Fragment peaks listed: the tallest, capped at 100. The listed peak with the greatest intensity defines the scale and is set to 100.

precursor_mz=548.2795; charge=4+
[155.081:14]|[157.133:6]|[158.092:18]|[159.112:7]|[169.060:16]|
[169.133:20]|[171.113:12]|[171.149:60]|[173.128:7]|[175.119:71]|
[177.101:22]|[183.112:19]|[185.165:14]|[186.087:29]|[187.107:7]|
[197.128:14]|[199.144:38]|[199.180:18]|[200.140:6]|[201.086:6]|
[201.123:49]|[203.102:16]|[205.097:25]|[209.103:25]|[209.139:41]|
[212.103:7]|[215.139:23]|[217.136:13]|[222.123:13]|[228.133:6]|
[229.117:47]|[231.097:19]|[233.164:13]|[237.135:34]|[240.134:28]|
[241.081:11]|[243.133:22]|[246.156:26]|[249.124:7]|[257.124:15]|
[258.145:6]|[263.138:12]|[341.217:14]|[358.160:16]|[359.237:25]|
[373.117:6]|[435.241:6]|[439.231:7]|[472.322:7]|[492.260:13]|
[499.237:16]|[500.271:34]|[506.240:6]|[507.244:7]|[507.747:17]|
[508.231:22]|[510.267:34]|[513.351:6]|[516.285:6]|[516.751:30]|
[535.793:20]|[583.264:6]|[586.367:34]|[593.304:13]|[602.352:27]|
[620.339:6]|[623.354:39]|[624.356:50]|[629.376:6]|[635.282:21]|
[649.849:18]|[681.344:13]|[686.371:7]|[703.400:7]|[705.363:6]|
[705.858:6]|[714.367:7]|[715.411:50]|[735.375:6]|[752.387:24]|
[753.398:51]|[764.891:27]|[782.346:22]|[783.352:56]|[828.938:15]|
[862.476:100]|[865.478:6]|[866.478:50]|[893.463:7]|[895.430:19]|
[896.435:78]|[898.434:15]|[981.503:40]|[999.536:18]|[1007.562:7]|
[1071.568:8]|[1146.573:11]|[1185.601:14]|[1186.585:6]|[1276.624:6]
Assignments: 175.119 -> y1, 246.156 -> y2, 359.237 -> y3, 472.322 -> y4, 586.367 -> y5, 715.411 -> y6, 862.476 -> y7, 999.536 -> y8, 500.271 -> y8^2+, 535.793 -> y9^2+, 1185.601 -> y10, 593.304 -> y10^2+, 649.849 -> y11^2+, 714.367 -> y12^2+, 764.891 -> y13^2+, 510.267 -> y13^3+, 828.938 -> y14^2+, 893.463 -> y15^2+, 681.344 -> y18^3+, 205.097 -> b2, 158.092 -> y1-17, 705.363 -> y12-18^2+, 705.858 -> y12-17^2+, 177.101 -> a2, 257.124 -> internal GQA, 341.217 -> internal NLL, 358.160 -> internal ELD
Interpretation: FGQAEKTELDAHFENLLAR isolated at M+1 90%
Mods: none
Elemental formula: C97H149N27O31
Taxon: Homo sapiens
Precursor neutral mass: 2189.089 Da (M+1 peak)
Residues whose order the peaks leave open: Q3-A4

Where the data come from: The sample originates from Homo sapiens. Recorded for this sample: clinical group: rheumatoid arthritis; material: CD4+ T cells; treatment: tocilizumab; time: 4 months; method: LC-MS/MS Q Exactive. The enzyme used for digestion was trypsin. Fragmentation was done with HCD.